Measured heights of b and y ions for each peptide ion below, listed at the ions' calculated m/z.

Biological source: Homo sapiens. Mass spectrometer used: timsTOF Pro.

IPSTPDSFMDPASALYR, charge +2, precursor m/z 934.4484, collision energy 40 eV
(399.224, 100) = b4
(611.304, 55) = b6
(777.425, 79) = y7
(892.452, 42) = y8
(1023.493, 59) = y9
(1091.471, 34) = b10
(1170.561, 64) = y10
(1188.524, 53) = b11
(1259.561, 54) = b12
(1469.673, 63) = y13

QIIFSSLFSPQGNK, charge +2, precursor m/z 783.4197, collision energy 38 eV
(355.234, 54) = b3
(502.302, 54) = b4
(543.289, 91) = y5
(589.334, 83) = b5
(777.389, 56) = y7
(890.473, 85) = y8
(936.519, 66) = b8
(977.505, 100) = y9
(1023.551, 36) = b9
(1064.537, 34) = y10
(1211.605, 65) = y11

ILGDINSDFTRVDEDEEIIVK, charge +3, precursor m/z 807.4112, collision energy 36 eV
(399.224, 73) = b4
(472.349, 45) = y4
(512.308, 24) = b5
(666.351, 28) = b12^2+
(713.383, 56) = b7
(788.386, 54) = b14^2+
(796.912, 81) = y13^2+
(854.425, 57) = y14^2+
(897.941, 54) = y15^2+
(954.963, 50) = y16^2+
(1011.505, 100) = y17^2+
(1089.531, 60) = y9
(1097.529, 43) = y19^2+
(1154.071, 52) = y20^2+

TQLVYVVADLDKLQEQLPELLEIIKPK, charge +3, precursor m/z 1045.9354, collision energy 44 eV
(230.114, 75) = b2
(343.198, 60) = b3
(598.429, 59) = y5
(605.329, 44) = b5
(646.913, 81) = y11^2+
(704.398, 61) = b6
(840.555, 21) = y7
(896.035, 100) = y15^2+
(922.494, 75) = b16^2+
(989.530, 19) = b9
(1131.651, 95) = y19^2+
(1179.735, 43) = y10

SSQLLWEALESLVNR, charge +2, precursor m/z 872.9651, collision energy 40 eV
(303.130, 48) = b3
(388.230, 33) = y3
(416.214, 100) = b4
(501.314, 29) = y4
(529.298, 61) = b5
(588.346, 22) = y5
(715.377, 20) = b6
(717.389, 48) = y6
(830.473, 5) = y7
(901.510, 46) = y8
(915.457, 27) = b8
(1030.553, 44) = y9
(1216.632, 28) = y10
(1442.800, 20) = y12

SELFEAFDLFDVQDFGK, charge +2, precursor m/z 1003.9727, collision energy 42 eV
(594.288, 85) = y5
(677.314, 38) = b6
(955.452, 91) = y8
(1052.494, 37) = b9
(1068.536, 13) = y9
(1183.563, 100) = y10
(1330.631, 21) = y11
(1413.657, 78) = b12

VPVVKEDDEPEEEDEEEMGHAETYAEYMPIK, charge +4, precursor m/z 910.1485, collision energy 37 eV
(395.265, 70) = b4
(506.253, 47) = b9^2+
(523.360, 34) = b5
(554.780, 48) = b10^2+
(619.301, 62) = b11^2+
(652.403, 57) = b6
(683.822, 100) = b12^2+
(748.344, 51) = b13^2+
(780.396, 20) = y6
(885.397, 46) = y15^2+
(949.919, 64) = y16^2+
(999.421, 48) = b17^2+
(1011.499, 53) = b9
(1014.440, 60) = y17^2+
(1071.953, 67) = y18^2+
(1314.044, 47) = y22^2+

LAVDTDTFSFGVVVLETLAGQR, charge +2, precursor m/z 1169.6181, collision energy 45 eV
(615.298, 59) = b6
(645.368, 58) = y6
(716.346, 50) = b7
(863.415, 19) = b8
(887.495, 100) = y8
(950.447, 26) = b9
(1085.631, 53) = y10
(1184.700, 41) = y11
(1241.721, 8) = y12

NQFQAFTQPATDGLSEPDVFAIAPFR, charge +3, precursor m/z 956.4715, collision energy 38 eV
(390.177, 67) = b3
(419.240, 39) = y3
(490.277, 68) = y4
(518.236, 70) = b4
(566.811, 73) = y10^2+
(589.273, 57) = b5
(603.361, 49) = y5
(674.398, 100) = y6
(674.848, 45) = y12^2+
(736.341, 92) = b6
(821.467, 58) = y7
(837.389, 32) = b7
(951.983, 47) = y18^2+
(965.448, 27) = b8
(1132.615, 68) = y10
(1133.537, 30) = b10
(1261.658, 38) = y11
(1606.750, 54) = b15

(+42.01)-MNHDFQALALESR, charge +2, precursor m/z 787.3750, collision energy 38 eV
(262.151, 26) = y2
(391.194, 21) = y3
(425.160, 14) = b3
(504.278, 22) = y4
(540.187, 100) = b4
(575.315, 30) = y5
(687.255, 30) = b5
(688.399, 47) = y6
(759.436, 24) = y7
(815.314, 17) = b6
(886.351, 14) = b7
(887.495, 16) = y8
(999.435, 18) = b8
(1034.563, 24) = y9
(1070.472, 23) = b9
(1149.590, 8) = y10
(1286.649, 19) = y11
(1312.599, 4) = b11